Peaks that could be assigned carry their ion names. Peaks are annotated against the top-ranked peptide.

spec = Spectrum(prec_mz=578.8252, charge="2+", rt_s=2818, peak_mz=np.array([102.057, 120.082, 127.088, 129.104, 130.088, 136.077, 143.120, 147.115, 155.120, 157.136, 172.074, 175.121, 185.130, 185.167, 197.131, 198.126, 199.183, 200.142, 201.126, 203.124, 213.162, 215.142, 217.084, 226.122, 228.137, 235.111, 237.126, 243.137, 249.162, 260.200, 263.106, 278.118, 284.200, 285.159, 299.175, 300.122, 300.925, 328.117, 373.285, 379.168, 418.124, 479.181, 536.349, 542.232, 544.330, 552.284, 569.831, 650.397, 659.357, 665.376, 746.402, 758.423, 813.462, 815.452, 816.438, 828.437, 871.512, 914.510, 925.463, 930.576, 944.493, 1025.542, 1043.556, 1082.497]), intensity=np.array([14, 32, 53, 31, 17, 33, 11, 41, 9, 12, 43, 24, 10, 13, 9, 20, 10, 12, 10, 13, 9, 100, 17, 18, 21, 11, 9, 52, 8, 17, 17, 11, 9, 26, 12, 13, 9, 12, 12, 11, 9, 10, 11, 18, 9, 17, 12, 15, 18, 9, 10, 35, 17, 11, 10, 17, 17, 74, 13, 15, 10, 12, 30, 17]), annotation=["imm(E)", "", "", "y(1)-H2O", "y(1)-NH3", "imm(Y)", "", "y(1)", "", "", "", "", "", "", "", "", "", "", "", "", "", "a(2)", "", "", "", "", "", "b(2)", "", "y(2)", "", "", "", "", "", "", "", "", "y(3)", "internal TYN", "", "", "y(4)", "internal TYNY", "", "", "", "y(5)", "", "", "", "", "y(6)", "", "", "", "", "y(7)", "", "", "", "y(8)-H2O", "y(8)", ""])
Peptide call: IETYNYILK
Probability correct: 0.99
Other candidates: none
Modifications: none; Calculated monoisotopic mass: 1155.6176 Da; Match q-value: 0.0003; Source protein: Multidrug resistance ABC transporter ATP-binding and permease protein (KII88_03685, A0AB35FY69); Location: 117-125; Protein's organism: Leuconostoc gelidum; Stretches of unproven order: none

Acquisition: Sample details: material: bacterial cells; medium: meat simulation medium; time: exponential growth phase. The proteins underwent trypsin digestion. Fragmentation was carried out by HCD, with Q Exactive HF-X as the instrument.